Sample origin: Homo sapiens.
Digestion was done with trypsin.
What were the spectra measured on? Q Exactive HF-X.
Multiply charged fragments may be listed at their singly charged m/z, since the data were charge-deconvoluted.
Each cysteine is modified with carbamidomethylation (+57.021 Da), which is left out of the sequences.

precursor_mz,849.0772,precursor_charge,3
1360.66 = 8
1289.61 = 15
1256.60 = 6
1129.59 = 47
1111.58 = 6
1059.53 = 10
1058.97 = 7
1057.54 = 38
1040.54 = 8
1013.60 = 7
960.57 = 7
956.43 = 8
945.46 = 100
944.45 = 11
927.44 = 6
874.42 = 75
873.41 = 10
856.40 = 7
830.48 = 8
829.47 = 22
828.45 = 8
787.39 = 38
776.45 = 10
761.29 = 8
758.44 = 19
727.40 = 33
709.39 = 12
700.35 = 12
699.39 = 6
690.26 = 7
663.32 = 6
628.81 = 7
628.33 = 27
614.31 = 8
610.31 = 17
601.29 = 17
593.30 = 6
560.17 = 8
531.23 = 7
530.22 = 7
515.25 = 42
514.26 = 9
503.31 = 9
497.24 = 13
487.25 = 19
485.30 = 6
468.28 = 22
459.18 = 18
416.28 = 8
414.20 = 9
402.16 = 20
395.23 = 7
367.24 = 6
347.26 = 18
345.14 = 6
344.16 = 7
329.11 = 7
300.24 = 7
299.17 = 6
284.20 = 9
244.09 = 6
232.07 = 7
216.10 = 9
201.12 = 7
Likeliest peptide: TDQGILVTNQDACALASSVSS[+79.9663]PVK[+4.0251] (high, 98%)
Mods: phosphorylation on S21 and a SILAC label on K24; Chemical formula: C102H170[2H]4N29O42PS; Calculated monoisotopic mass: 2544.2081 Da; Precursor mass error: +0.7 ppm; Bonds covered: 16 of 23; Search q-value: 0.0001; Species: Homo sapiens; Stretches of unproven order: T1-Q3, N9-D11, A14-L15, P22-K24
Ion assignments: 201.12 internal VT | 216.10 internal TN | 232.07 internal AC | 244.09 internal DQ | 284.20 internal GIL | 299.17 internal QGI | 344.16 internal TNQ | 345.14 b(3) | 347.26 y(3) | 402.16 b(4) | 414.20 internal DQGI | 416.28 y(4)-98 | 459.18 internal TNQD | 487.25 a(5) | 497.24 b(5)-18 | 503.31 y(5)-98 | 514.26 y(4) | 515.25 b(5) | 601.29 y(5) | 610.31 b(6)-18 | 628.33 b(6) | 700.35 y(6) | 709.39 b(7)-18 | 727.40 b(7) | 776.45 y(8)-98 | 787.39 y(7) | 828.45 b(8) | 856.40 y(8)-18 | 874.42 y(8) | 927.44 y(9)-18 | 945.46 y(9) | 960.57 y(10)-98 | 1040.54 y(10)-18 | 1111.58 y(11)-18 | 1129.59 y(11) | 1256.60 b(12) | 1289.61 y(12) | 1360.66 y(13)